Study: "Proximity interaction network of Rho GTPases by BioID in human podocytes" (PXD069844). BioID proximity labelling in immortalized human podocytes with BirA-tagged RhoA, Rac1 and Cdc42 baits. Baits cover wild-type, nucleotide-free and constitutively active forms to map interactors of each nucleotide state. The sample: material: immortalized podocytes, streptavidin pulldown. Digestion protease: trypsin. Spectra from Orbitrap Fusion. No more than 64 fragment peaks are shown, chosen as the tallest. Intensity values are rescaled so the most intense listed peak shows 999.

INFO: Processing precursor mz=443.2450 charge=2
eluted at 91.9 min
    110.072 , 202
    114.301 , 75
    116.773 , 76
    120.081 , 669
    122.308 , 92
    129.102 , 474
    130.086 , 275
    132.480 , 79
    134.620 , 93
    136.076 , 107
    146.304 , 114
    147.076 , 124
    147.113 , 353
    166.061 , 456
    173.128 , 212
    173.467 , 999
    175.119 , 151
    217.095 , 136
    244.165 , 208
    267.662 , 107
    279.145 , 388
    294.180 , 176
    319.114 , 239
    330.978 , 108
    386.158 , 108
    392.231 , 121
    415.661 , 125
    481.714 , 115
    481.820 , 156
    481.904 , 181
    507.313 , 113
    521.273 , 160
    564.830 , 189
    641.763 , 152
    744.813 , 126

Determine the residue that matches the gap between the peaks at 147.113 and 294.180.
The gap amounts to 147.067; the matching residue is phenylalanine (F) at residue mass 147.068.

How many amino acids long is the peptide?
The peptide is 7 residues long.

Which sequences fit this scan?
[Formyl]-HLLEAFK, probability 0.90

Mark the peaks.
110.072 → H immonium
120.081 → F immonium
129.102 → y1-H2O
130.086 → y1-NH3
147.113 → y1
166.061 → b1
279.145 → b2
294.180 → y2
392.231 → b3
521.273 → b4

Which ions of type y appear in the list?
y1 and y2.